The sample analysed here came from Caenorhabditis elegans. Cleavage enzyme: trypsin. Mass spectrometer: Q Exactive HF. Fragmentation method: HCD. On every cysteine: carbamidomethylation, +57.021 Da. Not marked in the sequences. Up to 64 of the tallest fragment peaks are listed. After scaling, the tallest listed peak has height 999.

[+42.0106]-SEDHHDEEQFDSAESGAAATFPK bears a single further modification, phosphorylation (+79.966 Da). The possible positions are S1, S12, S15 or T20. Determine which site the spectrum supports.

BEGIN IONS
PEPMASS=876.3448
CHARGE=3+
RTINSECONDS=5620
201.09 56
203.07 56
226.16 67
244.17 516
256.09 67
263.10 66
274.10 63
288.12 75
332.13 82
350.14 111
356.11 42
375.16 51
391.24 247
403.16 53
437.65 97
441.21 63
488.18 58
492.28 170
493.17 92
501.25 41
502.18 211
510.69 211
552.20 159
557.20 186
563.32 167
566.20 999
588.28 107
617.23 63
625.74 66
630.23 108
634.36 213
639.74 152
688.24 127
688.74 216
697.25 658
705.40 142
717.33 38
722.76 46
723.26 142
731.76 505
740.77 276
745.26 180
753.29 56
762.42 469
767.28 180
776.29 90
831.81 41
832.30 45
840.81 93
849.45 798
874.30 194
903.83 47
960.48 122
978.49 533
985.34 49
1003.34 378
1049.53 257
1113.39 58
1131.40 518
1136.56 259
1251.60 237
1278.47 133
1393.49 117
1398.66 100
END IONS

The site turns out to be S1: [+42.0106]-S[+79.9663]EDHHDEEQFDSAESGAAATFPK. There is a fit between y12 at 1136.56, y13 at 1251.60 and y14 at 1398.66 and S1, and none between y12 at 1136.56, y13 at 1251.60 and y14 at 1398.66 and S12. The observation of y9 at 849.45, y10 at 978.49 and y12 at 1136.56 is consistent with S1 and inconsistent with S15. S1 fits y8 at 762.42, y9 at 849.45 and y10 at 978.49; the alternative, T20, fails to.

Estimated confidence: 99%
Labelled peaks:
int. AE	201.09
int. DS	203.07
y2-H2O	226.16
y2	244.17
int. DSA-H2O	256.09
int. FD	263.10
int. DSA	274.10
int. SAE	288.12
int. FDS-H2O	332.13
int. FDS	350.14
b3-H3PO4	356.11
y3	391.24
b7-H3PO4++	437.65
y4	492.28
b4-H3PO4	493.17
b8-H3PO4++	502.18
y5	563.32
b9-H3PO4++	566.20
b5-H3PO4	630.23
y6	634.36
b10-H3PO4++	639.74
b11-H3PO4++	697.25
y7	705.40
b12-H3PO4++	740.77
b6-H3PO4	745.26
y8	762.42
b13-H3PO4++	776.29
b14-H3PO4++	840.81
y9	849.45
b7-H3PO4	874.30
y10-H2O	960.48
y10	978.49
b8-H3PO4	1003.34
y11	1049.53
b9-H3PO4	1131.40
y12	1136.56
y13	1251.60
b10-H3PO4	1278.47
b11-H3PO4	1393.49
y14	1398.66